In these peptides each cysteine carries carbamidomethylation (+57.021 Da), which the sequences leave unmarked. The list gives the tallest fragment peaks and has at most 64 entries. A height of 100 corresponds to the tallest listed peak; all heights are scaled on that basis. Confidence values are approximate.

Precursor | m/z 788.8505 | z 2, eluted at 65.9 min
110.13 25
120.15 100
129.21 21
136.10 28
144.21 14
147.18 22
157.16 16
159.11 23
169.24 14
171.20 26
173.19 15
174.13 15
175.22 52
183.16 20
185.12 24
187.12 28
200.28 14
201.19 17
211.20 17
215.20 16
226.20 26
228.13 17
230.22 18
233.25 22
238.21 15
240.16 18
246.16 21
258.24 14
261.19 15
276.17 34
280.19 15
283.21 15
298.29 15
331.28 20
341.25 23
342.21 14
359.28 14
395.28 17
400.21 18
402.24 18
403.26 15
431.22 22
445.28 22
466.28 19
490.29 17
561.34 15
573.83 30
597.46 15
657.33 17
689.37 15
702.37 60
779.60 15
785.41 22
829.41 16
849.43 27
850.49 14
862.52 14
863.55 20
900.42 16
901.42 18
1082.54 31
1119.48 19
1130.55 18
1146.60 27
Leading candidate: [Gln->pyro-Glu]-QTAFPSIM[Oxidation]PDEADR
Certainty: good, 90%
Mods: cyclisation to pyroglutamate on the N-terminus and oxidation on M8
Molecular formula: C67H101N17O25S
Bond coverage: 5 of 13
Neutral mass: 1575.686 Da
Stretches of unproven order: Q1-F4, P5-I7, P9-D10, E11-D13
Fragment assignments: 120.15 is Imm-F, 157.16 is y1-H2O, 175.22 is y1, 185.12 is a2, 431.22 is b4, 490.29 is y4, 573.83 is y10++, 702.37 is y6, 849.43 is y7, 850.49 is y7 isotope, 1146.60 is y10

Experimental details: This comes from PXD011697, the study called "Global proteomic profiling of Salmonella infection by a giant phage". The sample: organism: Salmonella enterica serovar Typhimurium; material: cells; medium: M9CA medium with glucose. The proteins underwent trypsin digestion. The data come from Orbitrap Fusion Lumos. Fragment tolerance: 0.5 m/z.